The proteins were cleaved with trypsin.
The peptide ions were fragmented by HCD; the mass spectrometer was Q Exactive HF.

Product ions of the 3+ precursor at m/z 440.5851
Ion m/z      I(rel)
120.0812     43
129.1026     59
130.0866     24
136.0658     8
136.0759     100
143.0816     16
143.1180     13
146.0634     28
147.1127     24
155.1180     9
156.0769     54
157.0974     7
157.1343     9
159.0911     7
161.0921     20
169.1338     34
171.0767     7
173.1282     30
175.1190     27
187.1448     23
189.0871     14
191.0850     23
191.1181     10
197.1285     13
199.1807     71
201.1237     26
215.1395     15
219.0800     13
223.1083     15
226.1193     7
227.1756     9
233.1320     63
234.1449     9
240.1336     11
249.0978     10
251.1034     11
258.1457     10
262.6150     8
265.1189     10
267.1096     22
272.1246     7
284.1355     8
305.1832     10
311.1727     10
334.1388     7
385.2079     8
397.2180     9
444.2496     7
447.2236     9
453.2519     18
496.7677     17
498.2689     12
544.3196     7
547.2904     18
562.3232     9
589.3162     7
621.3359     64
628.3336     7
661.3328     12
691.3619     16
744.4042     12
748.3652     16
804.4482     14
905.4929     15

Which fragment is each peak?
199.1807  a2
129.1026  y1-H2O
147.1127  y1
130.0866  y1-NH3
453.2519  y8²⁺
547.2904  y10²⁺
496.7677  y9²⁺
691.3619  y6
905.4929  y8
804.4482  y7
305.1832  y3
562.3232  y5
227.1756  b2
234.1449  y2
444.2496  y8-H2O²⁺

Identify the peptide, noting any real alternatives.
IITSTLEKEASK (confident)

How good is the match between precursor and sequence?
The computed m/z is 440.5854; the error is therefore -0.7 ppm.

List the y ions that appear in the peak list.
y1, y2, y3, y5, y6, y7, y8, y9 and y10.

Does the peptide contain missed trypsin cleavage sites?
1 (after K8).